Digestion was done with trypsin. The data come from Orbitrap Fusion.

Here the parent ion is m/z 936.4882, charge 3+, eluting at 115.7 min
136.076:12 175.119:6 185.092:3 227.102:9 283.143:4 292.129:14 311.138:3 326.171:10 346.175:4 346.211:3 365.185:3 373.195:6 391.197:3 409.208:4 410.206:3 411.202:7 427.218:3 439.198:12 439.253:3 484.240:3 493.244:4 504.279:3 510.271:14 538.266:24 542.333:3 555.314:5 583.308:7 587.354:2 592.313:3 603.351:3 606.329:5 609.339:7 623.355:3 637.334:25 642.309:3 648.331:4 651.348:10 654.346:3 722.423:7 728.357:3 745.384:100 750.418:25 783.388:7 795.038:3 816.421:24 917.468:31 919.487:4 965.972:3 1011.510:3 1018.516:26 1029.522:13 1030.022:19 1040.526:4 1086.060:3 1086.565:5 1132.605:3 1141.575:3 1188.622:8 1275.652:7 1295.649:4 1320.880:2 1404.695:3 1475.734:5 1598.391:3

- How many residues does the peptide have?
  28 residues long.

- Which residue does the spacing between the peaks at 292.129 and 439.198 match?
  The interval measures 147.069 and matches phenylalanine (F), residue mass 147.068.

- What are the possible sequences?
  GAYFVVLPEVTGVAESGLTTAPGSSIER (almost certain)

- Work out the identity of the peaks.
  [(136.08, "immonium Y"), (175.12, "y1"), (227.10, "internal PE"), (283.14, "internal YF-CO"), (292.13, "b3"), (311.14, "internal YF"), (326.17, "internal PEV"), (346.21, "internal FVV"), (373.20, "y7++"), (410.21, "internal YFV"), (411.20, "a4"), (427.22, "internal PEVT"), (439.20, "b4"), (439.25, "internal VLPE"), (484.24, "internal PEVTG"), (504.28, "y4"), (510.27, "a5"), (538.27, "b5"), (583.31, "internal PEVTGV"), (609.34, "a6"), (637.33, "b6"), (648.33, "y6"), (722.42, "a7"), (728.36, "y7-NH3"), (745.38, "y7"), (750.42, "b7"), (816.42, "y8"), (917.47, "y9"), (1018.52, "y10"), (1029.52, "y21++"), (1030.02, "y21++ isotope"), (1086.06, "y22++"), (1086.57, "y22++ isotope"), (1188.62, "y12"), (1275.65, "y13"), (1404.70, "y14"), (1475.73, "y15")]

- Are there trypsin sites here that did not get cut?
  Zero.